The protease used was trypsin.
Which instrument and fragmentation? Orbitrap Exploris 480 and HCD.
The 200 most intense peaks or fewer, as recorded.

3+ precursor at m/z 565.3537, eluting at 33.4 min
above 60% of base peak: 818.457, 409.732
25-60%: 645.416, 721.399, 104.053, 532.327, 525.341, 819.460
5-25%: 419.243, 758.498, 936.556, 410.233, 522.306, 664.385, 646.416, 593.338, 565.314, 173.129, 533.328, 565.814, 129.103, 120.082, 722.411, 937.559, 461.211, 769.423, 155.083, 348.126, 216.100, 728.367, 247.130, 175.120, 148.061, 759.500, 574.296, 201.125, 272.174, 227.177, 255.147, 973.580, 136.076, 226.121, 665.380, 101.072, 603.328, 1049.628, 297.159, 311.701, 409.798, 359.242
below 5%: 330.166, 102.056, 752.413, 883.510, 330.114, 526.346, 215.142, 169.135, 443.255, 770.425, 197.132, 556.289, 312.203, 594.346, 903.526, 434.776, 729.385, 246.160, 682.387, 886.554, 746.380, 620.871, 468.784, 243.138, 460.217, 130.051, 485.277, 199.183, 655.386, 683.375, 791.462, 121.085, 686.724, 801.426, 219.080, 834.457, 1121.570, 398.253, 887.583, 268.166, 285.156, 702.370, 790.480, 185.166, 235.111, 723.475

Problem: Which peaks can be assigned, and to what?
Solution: 175.120 = y1 +R; 272.174 = y2 +P; 419.243 = y3 +F; 532.327 = y4 +L; 645.416 = y5 +L; 758.498 = y6 +I; 886.554 = y7 +Q; 973.580 = y8 +S; 525.341 = b5; 311.701 = b6++ +P; 936.556 = b9 +VSQ; 468.784 = b9++; 1049.628 = b10 +I; 255.147 = y2-NH3; 790.480 = b8-H2O; 791.462 = b8-NH3; 101.072 = immonium Q; 120.082 = immonium F; 312.203 = b6++ isotope; 526.346 = b5 isotope; 533.328 = y4 isotope; 646.416 = y5 isotope; 759.500 = y6 isotope; 937.559 = b9 isotope

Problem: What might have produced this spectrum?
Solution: KPISVPVSQILLFPR
Est. probability: 0.99
Probably co-isolated: MSEILATMPGAAYIAR (3+), giving 219.080 = b2; 246.160 = y2; 348.126 = b3; 359.242 = y3; 461.211 = b4; 522.306 = y4; 574.296 = b5; 664.385 = y6; 721.399 = y7; 746.380 = b7; 818.457 = y8